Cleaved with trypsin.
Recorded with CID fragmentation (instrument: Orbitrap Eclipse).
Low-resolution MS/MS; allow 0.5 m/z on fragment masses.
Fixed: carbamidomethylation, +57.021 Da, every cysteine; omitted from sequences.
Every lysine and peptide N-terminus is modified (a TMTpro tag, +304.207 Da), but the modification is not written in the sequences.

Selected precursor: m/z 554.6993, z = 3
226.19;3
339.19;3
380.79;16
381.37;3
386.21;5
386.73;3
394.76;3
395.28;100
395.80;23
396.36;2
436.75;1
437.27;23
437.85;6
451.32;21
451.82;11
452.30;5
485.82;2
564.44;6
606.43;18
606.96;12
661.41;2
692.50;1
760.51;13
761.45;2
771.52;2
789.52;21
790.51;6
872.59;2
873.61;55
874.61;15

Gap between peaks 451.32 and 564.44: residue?
The observed gap, 113.12, agrees with the residue mass of leucine or isoleucine (L/I), 113.08.

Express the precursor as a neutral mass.
By the relation M = (m/z − 1.00728) × 3, M is 1661.076 Da.

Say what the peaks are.
226.19 [y1^2]; 380.79 [b5^2]; 395.28 [y4^2]; 437.27 [b6^2]; 451.32 [y1]; 451.82 [y5^2]; 564.44 [y2]; 606.43 [b9^2]; 661.41 [b4]; 692.50 [y3]; 760.51 [b5]; 761.45 [b5+i]; 771.52 [y4-18]; 789.52 [y4]; 790.51 [y4+i]; 873.61 [b6]; 874.61 [b6+i]

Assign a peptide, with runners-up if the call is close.
ATALVLPQLK (0.99)

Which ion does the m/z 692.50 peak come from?
The ion y3 gives the peak at m/z 692.50; it corresponds to the last 3 residues (QLK), charge 1+.

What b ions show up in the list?
b4, b5, b6 and b9.

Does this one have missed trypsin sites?
It has none.

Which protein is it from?
NAD-dependent glyceraldehyde-3-phosphate dehydrogenase (KY5_1871c, A0A291Q5A1), residues 216 to 225; the same sequence is also encoded elsewhere (other genes: 1).